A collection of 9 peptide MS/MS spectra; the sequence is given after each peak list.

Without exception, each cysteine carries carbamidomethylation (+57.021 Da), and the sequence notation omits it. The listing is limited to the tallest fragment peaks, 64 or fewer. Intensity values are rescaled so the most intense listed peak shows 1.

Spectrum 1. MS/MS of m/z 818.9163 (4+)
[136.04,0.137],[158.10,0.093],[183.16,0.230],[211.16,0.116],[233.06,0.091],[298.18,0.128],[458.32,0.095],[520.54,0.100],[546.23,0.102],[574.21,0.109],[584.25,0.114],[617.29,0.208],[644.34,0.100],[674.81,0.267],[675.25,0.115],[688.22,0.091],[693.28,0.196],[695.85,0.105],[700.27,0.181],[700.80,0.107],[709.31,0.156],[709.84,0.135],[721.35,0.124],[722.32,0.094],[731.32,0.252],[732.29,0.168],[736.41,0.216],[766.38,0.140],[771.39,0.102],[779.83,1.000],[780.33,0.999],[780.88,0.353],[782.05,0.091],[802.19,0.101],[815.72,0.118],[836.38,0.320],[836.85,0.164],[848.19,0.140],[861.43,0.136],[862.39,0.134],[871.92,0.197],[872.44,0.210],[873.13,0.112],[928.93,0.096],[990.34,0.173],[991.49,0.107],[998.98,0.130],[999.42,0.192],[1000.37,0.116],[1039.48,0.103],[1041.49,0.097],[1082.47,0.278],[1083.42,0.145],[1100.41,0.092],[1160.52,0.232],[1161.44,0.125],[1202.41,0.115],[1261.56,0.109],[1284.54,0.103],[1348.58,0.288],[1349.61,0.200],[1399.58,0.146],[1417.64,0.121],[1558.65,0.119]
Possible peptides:
#1 FGIPPHEIFYDTLALPISTGIEEDRENAK, probability 0.90
Modified residues: none
Neutral mass: 3271.636 Da
Annotated peaks:
- y14^2+, 779.83
- y15^2+, 836.38
- y12, 1348.58
- y12^2+, 674.81
- y13^2+, 731.32
- y10, 1160.52
- y16^2+, 872.44
- y5, 617.29
- y12 13C, 1349.61
- y8, 990.34
- y6, 732.29
- b12^2+, 709.31
- b12-H2O, 1399.58
- b13^2+, 766.38
- imm(Y), 136.04
- y7, 861.43
- y10 13C, 1161.44
- b12, 1417.64
- y14, 1558.65
- y11, 1261.56
- y8 13C, 991.49
- y14^3+, 520.54
- y17^2+, 928.93

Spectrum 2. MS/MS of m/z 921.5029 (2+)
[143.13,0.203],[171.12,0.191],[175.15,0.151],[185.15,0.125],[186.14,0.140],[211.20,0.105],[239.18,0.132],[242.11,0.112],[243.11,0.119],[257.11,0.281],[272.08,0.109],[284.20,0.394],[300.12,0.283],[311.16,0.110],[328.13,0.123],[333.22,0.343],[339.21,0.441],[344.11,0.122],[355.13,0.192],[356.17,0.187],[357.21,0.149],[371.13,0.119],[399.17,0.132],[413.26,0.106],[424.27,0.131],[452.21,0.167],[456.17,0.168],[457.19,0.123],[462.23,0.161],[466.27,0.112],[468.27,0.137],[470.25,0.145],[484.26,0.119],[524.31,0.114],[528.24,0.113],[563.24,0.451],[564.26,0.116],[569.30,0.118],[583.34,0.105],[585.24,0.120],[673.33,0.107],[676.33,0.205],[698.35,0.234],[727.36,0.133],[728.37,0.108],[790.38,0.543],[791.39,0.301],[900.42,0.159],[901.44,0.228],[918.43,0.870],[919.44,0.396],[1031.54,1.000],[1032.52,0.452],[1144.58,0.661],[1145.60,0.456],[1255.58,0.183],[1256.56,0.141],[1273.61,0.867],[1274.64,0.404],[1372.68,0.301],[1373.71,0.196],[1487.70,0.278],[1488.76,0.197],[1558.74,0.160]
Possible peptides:
#1 GILADVELLQNITEGTR, probability 0.99
Modified residues: none
Neutral mass: 1840.991 Da
Annotated peaks:
- y9, 1031.54
- y8, 918.43
- y11, 1273.61
- y10, 1144.58
- y7, 790.38
- y10 13C, 1145.60
- y9 13C, 1032.52
- y5, 563.24
- y11 13C, 1274.64
- y8 13C, 919.44
- b3, 284.20
- y3, 333.22
- y12, 1372.68
- y7 13C, 791.39
- y13, 1487.70
- b7, 698.35
- y8-NH3, 901.44
- y6, 676.33
- a2, 143.13
- y13 13C, 1488.76
- y12 13C, 1373.71
- b4, 355.13
- b2, 171.12
- y11-H2O, 1255.58
- b5-H2O, 452.21
- y4, 462.23
- y14, 1558.74
- y8-H2O, 900.42
- y1, 175.15
- b5, 470.25
- y11-H2O 13C, 1256.56
- b6, 569.30
- y5 13C, 564.26

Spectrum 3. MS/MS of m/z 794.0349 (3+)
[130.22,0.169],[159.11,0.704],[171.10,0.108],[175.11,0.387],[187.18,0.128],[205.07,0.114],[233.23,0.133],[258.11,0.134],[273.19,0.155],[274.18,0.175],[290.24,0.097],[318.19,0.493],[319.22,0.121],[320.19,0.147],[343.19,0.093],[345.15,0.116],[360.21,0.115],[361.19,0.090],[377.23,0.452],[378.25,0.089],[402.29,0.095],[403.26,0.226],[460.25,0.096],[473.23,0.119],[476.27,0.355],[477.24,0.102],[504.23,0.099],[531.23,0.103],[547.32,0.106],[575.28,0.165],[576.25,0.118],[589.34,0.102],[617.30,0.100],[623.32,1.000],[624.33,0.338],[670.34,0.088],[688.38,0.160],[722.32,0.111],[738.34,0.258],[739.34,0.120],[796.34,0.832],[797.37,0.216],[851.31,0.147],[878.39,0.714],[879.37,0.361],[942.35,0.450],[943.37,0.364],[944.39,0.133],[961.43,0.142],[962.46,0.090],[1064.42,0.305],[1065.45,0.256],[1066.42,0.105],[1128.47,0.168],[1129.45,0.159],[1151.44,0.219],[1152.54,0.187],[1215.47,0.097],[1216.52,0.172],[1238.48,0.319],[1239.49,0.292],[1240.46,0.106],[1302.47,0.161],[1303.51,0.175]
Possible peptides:
#1 LGFIGEAFGSVSSWM[Oxidation]GDFVSDR, probability 0.99
Modified residues: oxidation on M15
Neutral mass: 2379.083 Da
Annotated peaks:
- y5, 623.32
- imm(W), 159.11
- b3, 318.19
- y3, 377.23
- y8, 942.35
- y1, 175.11
- y4, 476.27
- y5 13C, 624.33
- y6, 738.34
- a4, 403.26
- y9, 1128.47
- y11, 1302.47
- b7, 688.38
- b10-H2O, 961.43
- y6 13C, 739.34
- b2, 171.10
- y4 13C, 477.24
- a6, 589.34
- b6, 617.30
- y2 or a3, 290.24
- y10, 1215.47
- a5, 460.25
- b10-H2O 13C, 962.46
- y3 13C, 378.25
- b7-H2O, 670.34

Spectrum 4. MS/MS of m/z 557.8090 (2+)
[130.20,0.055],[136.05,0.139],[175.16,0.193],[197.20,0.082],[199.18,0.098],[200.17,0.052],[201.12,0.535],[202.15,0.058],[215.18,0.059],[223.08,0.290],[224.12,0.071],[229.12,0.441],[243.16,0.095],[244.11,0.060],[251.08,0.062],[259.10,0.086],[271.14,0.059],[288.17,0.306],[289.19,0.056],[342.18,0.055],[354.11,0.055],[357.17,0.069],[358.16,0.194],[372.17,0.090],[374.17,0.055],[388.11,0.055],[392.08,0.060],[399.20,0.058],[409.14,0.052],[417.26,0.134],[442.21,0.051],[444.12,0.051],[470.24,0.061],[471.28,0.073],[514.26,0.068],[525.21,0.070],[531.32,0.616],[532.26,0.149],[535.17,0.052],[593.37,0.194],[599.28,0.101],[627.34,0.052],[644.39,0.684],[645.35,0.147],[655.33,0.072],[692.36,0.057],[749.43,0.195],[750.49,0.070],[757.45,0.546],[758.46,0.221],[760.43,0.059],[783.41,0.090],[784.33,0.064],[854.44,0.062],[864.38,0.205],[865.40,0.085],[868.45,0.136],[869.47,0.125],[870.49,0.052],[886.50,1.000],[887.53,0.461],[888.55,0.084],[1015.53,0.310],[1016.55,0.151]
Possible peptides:
#1 VEELINELR, probability 0.99
Modified residues: none
Neutral mass: 1113.603 Da
Annotated peaks:
- y7, 886.50
- y5, 644.39
- y4, 531.32
- y6, 757.45
- a2, 201.12
- y7 13C, 887.53
- b2, 229.12
- y8, 1015.53
- y2, 288.17
- y6 13C, 758.46
- b3, 358.16
- y1, 175.16
- y8 13C, 1016.55
- y4 13C, 532.26
- y5 13C, 645.35
- y7-H2O, 868.45
- y3, 417.26
- b4, 471.28
- y4-NH3, 514.26
- y2-NH3, 271.14
- y3-H2O, 399.20
- y5-NH3, 627.34

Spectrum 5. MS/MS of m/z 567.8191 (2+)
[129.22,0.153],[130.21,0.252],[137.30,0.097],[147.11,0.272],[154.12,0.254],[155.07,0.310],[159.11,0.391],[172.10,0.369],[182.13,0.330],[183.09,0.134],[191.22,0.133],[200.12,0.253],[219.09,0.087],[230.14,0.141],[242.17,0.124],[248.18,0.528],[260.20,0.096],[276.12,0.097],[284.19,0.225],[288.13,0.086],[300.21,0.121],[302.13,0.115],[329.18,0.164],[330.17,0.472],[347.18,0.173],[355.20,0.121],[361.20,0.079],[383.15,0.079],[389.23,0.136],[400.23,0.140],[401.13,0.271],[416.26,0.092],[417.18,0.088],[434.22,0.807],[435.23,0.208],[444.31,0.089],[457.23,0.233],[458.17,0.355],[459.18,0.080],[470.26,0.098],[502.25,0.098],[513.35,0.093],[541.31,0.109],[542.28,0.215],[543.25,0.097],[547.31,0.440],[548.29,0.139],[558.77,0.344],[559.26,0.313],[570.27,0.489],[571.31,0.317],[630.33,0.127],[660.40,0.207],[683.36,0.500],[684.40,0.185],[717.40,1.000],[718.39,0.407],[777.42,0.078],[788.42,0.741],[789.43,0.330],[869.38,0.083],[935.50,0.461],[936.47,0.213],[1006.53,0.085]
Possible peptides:
#1 QAFAGLLWTK, probability 0.99
Modified residues: none
Neutral mass: 1133.624 Da
Annotated peaks:
- y6, 717.40
- y3, 434.22
- y7, 788.42
- y2, 248.18
- b7-H2O, 683.36
- b6-H2O, 570.27
- b3-NH3, 330.17
- y8, 935.50
- y4, 547.31
- y6 13C, 718.39
- imm(W), 159.11
- a2, 172.10
- b5-NH3, 458.17
- parent-H2O^2+, 558.77
- y7 13C, 789.43
- b2-H2O, 182.13
- y1, 147.11
- b4-NH3, 401.13
- b2, 200.12
- b5-H2O, 457.23
- y8 13C, 936.47
- y3 13C, 435.23
- y5, 660.40
- b3, 347.18
- b3-H2O, 329.18
- y2-H2O, 230.14
- b4-H2O, 400.23
- y4 13C, 548.29
- y3-H2O, 416.26
- y9, 1006.53
- b8-H2O, 869.38
- b5-NH3 13C, 459.18

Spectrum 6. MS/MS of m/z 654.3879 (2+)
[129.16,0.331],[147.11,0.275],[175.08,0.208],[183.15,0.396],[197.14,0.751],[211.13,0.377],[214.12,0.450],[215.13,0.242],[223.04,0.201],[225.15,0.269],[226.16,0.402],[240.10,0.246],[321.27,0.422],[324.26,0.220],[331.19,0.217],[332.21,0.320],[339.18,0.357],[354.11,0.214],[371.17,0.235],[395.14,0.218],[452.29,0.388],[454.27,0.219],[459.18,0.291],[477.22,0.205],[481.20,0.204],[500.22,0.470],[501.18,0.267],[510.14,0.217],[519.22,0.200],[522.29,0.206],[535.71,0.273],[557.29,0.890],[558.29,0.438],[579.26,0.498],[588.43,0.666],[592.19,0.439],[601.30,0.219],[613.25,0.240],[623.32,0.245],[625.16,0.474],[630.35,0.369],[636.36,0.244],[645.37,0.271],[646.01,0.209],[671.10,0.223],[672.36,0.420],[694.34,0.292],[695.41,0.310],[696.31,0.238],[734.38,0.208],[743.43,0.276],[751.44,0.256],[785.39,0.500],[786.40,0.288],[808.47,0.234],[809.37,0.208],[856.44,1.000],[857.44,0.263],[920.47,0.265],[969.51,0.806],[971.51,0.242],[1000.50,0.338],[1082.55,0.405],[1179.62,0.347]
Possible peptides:
#1 KPIIAIDGPAGAGK, probability 0.99
Modified residues: none
Neutral mass: 1306.761 Da
Annotated peaks:
- y10, 856.44
- y7, 557.29
- y11, 969.51
- y9, 785.39
- y6, 500.22
- y7 13C, 558.29
- b3-H2O, 321.27
- y8, 672.36
- y12, 1082.55
- b2, 226.16
- b4, 452.29
- b3, 339.18
- y13, 1179.62
- y1-H2O, 129.16
- y4, 332.21
- y9 13C, 786.40
- y1, 147.11
- parent-H2O^2+, 645.37
- y10 13C, 857.44
- b7, 751.44
- b6, 636.36
- b8, 808.47
- b7-NH3, 734.38

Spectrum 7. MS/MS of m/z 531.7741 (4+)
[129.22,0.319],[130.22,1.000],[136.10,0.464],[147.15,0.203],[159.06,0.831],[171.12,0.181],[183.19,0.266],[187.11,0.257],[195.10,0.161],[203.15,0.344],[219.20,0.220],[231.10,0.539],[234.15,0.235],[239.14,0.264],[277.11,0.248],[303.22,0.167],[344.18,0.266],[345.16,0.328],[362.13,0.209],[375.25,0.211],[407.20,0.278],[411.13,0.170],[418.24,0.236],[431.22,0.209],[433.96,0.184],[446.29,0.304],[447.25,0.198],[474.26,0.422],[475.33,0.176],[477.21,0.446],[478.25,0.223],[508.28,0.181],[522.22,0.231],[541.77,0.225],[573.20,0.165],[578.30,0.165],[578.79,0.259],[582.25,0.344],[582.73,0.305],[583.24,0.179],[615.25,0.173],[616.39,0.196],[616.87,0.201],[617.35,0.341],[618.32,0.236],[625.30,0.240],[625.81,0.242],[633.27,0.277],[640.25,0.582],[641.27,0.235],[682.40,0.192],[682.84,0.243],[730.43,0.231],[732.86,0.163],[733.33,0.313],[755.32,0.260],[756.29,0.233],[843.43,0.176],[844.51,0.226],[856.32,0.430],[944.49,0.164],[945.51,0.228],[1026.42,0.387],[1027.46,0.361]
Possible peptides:
#1 KVFVWTVTHGITDYDQSK, probability 0.99
Modified residues: none
Neutral mass: 2123.067 Da
Annotated peaks:
- imm(W), 159.06
- y5, 640.25
- imm(Y), 136.10
- y4, 477.21
- y7, 856.32
- b4, 474.26
- y9, 1026.42
- y10^2+, 582.25
- y3-NH3, 345.16
- y13^2+, 733.33
- y11^2+ or y16^3+, 633.27
- y3-H2O, 344.18
- y4^2+, 239.14
- y6, 755.32
- b10^2+, 578.79
- b11-H2O^2+, 625.81
- y2, 234.15
- y5 13C, 641.27
- b3, 375.25
- y3, 362.13
- y1, 147.15
- y12^2+, 682.40
- b4 13C, 475.33
- b7-NH3, 843.43
- b8-NH3, 944.49

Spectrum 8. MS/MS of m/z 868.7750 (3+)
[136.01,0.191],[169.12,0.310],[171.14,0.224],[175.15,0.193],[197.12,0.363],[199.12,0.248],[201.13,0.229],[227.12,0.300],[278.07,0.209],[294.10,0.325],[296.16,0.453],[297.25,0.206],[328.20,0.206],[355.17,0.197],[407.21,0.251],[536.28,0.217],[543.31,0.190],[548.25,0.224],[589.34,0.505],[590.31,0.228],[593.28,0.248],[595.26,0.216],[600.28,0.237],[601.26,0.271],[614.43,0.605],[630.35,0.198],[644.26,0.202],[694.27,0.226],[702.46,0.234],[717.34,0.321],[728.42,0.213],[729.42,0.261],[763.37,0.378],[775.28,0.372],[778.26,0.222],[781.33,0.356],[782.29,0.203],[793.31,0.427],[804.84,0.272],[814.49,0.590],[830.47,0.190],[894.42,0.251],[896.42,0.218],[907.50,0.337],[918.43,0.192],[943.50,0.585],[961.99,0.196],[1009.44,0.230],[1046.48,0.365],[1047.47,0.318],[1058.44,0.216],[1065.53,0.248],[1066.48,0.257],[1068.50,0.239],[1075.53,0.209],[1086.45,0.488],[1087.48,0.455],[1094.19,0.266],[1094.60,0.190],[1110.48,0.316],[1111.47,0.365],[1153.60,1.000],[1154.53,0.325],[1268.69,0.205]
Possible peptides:
#1 YGDEQSLPPVPVVITDLSSAEM[Oxidation]IK, probability 0.90
Modified residues: oxidation on M22
Neutral mass: 2603.303 Da
Annotated peaks:
- b10, 1086.45
- b7, 793.31
- b7-H2O, 775.28
- y7, 781.33
- y10, 1110.48
- y8, 894.42
- y3, 407.21
- b5, 593.28
- b10-H2O, 1068.50
- y13-H2O^2+, 702.46
- y9, 1009.44
- y6, 694.27
- y4, 536.28
- a10, 1058.44
- y7 13C, 782.29
- imm(Y), 136.01

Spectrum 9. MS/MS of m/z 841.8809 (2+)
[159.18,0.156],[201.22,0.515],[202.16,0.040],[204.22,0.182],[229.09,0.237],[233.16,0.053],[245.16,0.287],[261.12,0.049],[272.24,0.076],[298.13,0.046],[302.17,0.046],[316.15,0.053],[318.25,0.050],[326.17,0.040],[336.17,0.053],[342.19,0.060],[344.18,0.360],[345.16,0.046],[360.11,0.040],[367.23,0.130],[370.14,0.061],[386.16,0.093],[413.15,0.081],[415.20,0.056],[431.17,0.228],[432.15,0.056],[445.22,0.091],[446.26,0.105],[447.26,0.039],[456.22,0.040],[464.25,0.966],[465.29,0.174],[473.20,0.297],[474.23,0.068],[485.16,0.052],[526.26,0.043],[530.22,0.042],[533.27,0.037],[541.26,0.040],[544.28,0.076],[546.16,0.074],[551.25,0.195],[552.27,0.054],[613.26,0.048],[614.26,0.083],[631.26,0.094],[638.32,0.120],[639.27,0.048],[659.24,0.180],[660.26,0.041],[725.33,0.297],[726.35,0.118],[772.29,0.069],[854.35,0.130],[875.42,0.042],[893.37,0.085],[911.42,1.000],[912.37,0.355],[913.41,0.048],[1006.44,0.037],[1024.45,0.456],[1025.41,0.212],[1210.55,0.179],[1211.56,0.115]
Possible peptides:
#1 DIDEWIGESSSPYGK, probability 0.99
Modified residues: none
Neutral mass: 1681.747 Da
Annotated peaks:
- y9, 911.42
- y4, 464.25
- a2, 201.22
- y10, 1024.45
- b3, 344.18
- y9 13C, 912.37
- b4, 473.20
- y7, 725.33
- b2, 229.09
- y10 13C, 1025.41
- y5, 551.25
- y2, 204.22
- b5, 659.24
- y11, 1210.55
- y4 13C, 465.29
- imm(W), 159.18
- y3, 367.23
- y8, 854.35
- y6, 638.32
- y7 13C, 726.35
- y11 13C, 1211.56
- y4-H2O, 446.26
- a5, 631.26
- a4, 445.22
- y9-H2O, 893.37
- b6, 772.29
- b4 13C, 474.23
- y5 13C, 552.27
- a3, 316.15
- y6 13C, 639.27
- b5 13C, 660.26
- b3-H2O, 326.17
- y5-H2O, 533.27
- y10-H2O, 1006.44

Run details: organism=Trichodesmium erythraeum IMS101. Experimental condition: strain: IMS101. For digestion, trypsin was used. Measurements were performed with Orbitrap Fusion as the instrument. MS2 resolution: low (0.5 m/z tolerance).